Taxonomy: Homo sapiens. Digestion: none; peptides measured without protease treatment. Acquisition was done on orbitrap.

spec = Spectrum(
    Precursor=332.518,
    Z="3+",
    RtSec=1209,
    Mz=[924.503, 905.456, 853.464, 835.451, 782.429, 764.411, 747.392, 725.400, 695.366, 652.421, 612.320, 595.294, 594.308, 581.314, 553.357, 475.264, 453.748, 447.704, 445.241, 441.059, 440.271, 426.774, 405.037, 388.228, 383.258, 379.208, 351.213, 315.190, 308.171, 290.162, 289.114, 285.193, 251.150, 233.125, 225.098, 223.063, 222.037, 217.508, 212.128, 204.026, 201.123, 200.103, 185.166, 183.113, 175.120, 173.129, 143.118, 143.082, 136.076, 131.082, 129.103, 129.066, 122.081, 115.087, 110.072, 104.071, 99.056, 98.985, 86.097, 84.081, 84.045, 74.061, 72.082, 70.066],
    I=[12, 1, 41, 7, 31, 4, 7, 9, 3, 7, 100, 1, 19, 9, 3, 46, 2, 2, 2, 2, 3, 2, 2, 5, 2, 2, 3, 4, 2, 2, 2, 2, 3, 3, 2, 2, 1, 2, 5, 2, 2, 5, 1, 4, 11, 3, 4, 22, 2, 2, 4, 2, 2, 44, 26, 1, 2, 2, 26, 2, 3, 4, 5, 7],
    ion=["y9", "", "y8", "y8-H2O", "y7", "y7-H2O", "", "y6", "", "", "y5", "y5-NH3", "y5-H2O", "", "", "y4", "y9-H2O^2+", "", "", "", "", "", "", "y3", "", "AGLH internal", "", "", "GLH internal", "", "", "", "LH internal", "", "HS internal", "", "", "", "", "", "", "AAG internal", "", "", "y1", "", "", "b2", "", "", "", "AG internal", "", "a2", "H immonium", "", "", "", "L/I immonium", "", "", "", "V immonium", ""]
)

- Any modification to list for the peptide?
  No.

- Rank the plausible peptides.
  AAAGLHSNVR
How sure: high, 99%

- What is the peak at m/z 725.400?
  What appears at m/z 725.400 is y6, namely the last 6 residues (LHSNVR), charge 1+.

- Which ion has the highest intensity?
  Assignment for m/z 612.320: y5, i.e. the last 5 residues (HSNVR), charge 1+.

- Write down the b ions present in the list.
  b2.

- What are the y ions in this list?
  y1, y3, y4, y5, y6, y7, y8 and y9.